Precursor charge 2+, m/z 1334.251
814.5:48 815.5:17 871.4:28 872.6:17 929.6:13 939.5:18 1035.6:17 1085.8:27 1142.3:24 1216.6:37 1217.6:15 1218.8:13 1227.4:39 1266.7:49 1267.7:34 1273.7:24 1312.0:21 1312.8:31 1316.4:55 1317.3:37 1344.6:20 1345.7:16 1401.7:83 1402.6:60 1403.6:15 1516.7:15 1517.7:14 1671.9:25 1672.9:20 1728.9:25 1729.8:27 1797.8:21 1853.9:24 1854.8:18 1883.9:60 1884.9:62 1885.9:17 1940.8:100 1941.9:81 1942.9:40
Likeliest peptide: TIGILTKPDLVDK[Carbamidomethyl]GTEDKVVDVVR (0.30); alternatively TIGILTKPDLVDKGTE[Carbamidomethyl]DKVVDVVR (0.05); alternatively none of these (0.65)
Observed mass: 2666.487 Da
Matched peaks (first sequence):
1940.8,y17
1401.7,y12
1941.9,y17 isotope
1402.6,y12 isotope
1266.7,b12
814.5,y7
1227.4,y22 2+
1216.6,y11
1267.7,b12 isotope
1729.8,y15 isotope
1085.8,y19 2+
1728.9,y15
1142.3,y20 2+
1853.9,b17
939.5,b9
1854.8,b17 isotope
815.5,y7 isotope
1035.6,b10-NH3
1516.7,y13
1217.6,y11 isotope
1517.7,y13 isotope
929.6,y8

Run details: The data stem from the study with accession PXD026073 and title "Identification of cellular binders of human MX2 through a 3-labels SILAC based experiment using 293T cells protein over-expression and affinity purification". The biological source of the sample is Homo sapiens. Sample details: strain: 293T; material: cell lysate; extract: streptavidin affinity purification. Digestion enzyme: trypsin. Tandem mass spectra were obtained on LTQ Orbitrap Velos. Fragment m/z values are accurate only to about 0.5.